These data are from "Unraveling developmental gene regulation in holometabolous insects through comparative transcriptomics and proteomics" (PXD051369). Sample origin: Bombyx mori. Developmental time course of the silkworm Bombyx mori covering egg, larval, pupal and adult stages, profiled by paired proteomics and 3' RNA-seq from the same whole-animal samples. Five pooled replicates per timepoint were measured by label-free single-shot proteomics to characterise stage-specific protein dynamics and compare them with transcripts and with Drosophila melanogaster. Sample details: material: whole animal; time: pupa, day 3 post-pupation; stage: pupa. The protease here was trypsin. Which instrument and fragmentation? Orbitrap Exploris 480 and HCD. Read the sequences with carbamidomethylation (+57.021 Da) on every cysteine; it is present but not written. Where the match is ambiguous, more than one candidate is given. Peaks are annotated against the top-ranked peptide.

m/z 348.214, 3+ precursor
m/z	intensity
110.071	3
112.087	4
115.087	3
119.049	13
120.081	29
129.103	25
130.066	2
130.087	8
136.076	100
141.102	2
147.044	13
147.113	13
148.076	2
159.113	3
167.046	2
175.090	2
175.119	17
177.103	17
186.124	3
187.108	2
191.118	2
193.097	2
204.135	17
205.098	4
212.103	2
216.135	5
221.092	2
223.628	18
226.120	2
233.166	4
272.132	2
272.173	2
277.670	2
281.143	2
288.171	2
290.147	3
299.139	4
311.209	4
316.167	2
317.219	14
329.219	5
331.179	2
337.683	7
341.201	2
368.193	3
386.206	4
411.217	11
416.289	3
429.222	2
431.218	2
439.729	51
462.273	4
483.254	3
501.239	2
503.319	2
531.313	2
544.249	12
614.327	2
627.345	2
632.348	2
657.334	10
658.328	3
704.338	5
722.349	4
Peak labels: y1 +K (147.113), y2 +G (204.135), y3 +L (317.219), y3++ (159.113), y4 +V (416.289), y5 +S (503.319), b2 +SK (216.135), b3 +L (329.219), b6 +PNS (627.345), y1-H2O (129.103), y1-NH3 (130.087), y2-H2O (186.124), y2-NH3 (187.108), b3-H2O (311.209)
Possible peptides:
1) SKLPNSVLGK	almost certain, 99%
Explained intensity: 21% | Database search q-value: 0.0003 | Measured neutral mass: 1041.620 Da | Order not fixed by the main ion series: S1-K2, P4-N5